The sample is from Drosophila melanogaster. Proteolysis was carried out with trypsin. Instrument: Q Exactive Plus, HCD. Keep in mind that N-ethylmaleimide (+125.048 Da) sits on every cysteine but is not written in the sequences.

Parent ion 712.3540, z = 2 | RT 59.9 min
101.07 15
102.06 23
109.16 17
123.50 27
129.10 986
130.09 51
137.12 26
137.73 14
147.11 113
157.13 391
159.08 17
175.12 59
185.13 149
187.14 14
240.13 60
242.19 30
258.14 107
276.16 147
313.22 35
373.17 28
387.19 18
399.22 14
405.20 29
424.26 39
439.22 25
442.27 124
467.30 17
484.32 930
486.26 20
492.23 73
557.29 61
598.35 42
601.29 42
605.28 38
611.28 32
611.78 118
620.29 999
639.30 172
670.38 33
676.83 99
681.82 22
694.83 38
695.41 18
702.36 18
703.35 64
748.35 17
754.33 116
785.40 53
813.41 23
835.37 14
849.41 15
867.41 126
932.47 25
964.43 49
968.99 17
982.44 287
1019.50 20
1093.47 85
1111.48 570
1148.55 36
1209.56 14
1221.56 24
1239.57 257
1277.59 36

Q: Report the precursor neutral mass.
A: 1422.693 Da, which is the difference m/z − 1.00728 multiplied by 2.

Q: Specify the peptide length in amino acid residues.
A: 12 residues in total.

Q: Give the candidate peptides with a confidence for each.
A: AIKEDLDFSEEK
Chance of being right: 0.99
Could also be: none found

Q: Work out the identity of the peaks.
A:
| m/z | ion |
|---|---|
| 102.06 | imm. E |
| 129.10 | y1-H2O |
| 130.09 | y1-NH3 |
| 147.11 | y1 |
| 157.13 | a2 |
| 185.13 | b2 |
| 242.19 | int. IK |
| 258.14 | y2-H2O |
| 276.16 | y2 |
| 313.22 | b3 |
| 373.17 | int. KED |
| 387.19 | y3-H2O |
| 405.20 | y3 |
| 424.26 | b4-H2O |
| 442.27 | b4 |
| 486.26 | int. IKED |
| 492.23 | y4 |
| 557.29 | b5 |
| 611.28 | y10-H2O++ |
| 611.78 | y10-NH3++ |
| 620.29 | y10++ |
| 639.30 | y5 |
| 670.38 | b6 |
| 676.83 | y11++ |
| 703.35 | p-H2O++ |
| 754.33 | y6 |
| 785.40 | b7 |
| 867.41 | y7 |
| 932.47 | b8 |
| 964.43 | y8-H2O |
| 982.44 | y8 |
| 1019.50 | b9 |
| 1093.47 | y9-H2O |
| 1111.48 | y9 |
| 1148.55 | b10 |
| 1221.56 | y10-H2O |
| 1239.57 | y10 |
| 1277.59 | b11 |

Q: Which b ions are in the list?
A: b2, b3, b4, b5, b6, b7, b8, b9, b10 and b11.

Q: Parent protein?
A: Kinesin light chain (Klc, P46824), residues 493 to 504.